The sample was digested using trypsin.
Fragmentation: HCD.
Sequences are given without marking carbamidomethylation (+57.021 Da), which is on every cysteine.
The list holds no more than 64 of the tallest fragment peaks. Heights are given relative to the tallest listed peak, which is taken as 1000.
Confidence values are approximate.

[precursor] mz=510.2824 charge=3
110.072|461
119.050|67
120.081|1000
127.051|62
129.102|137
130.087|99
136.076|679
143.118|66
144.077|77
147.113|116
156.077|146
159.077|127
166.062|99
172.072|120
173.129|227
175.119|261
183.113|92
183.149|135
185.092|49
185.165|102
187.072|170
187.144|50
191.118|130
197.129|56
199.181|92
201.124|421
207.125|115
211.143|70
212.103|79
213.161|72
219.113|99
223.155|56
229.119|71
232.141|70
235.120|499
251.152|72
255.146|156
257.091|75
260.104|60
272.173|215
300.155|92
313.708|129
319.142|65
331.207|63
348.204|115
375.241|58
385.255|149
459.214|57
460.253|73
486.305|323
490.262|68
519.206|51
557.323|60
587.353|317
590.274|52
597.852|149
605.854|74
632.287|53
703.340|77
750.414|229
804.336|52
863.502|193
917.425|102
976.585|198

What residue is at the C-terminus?
It is arginine (R).

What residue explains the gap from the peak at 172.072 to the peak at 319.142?
A residue mass of 147.068, that of phenylalanine (F), matches the observed gap of 147.070.

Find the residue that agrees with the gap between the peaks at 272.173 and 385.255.
Subtraction gives 113.082, which matches the residue mass of leucine or isoleucine (L/I) (113.084).

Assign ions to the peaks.
mz,ion
175.119,y1
272.173,y2
385.255,y3
486.305,y4
587.353,y5
750.414,y6
863.502,y7
976.585,y8
557.323,y9²⁺
605.854,y10²⁺
172.072,b2
319.142,b3
255.146,y2-NH3
144.077,a2
183.149,LP-CO internal
207.125,PH-CO internal
211.143,LP internal
223.155,HL-CO internal
235.120,PH internal
251.152,HL internal
348.204,PHL internal
110.072,immonium H
120.081,immonium F
136.076,immonium Y

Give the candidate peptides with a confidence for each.
NGFPHLLYTTLPR
Confidence in the match: 0.99

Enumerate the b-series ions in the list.
b2 and b3.

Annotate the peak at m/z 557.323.
m/z 557.323: y9²⁺, the last 9 residues (HLLYTTLPR), charge 2+.

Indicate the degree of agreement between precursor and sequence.
The mass error is +3.6 ppm, as the calculated m/z is 510.2805.

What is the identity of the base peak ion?
m/z 120.081 = immonium F; the immonium ion of phenylalanine.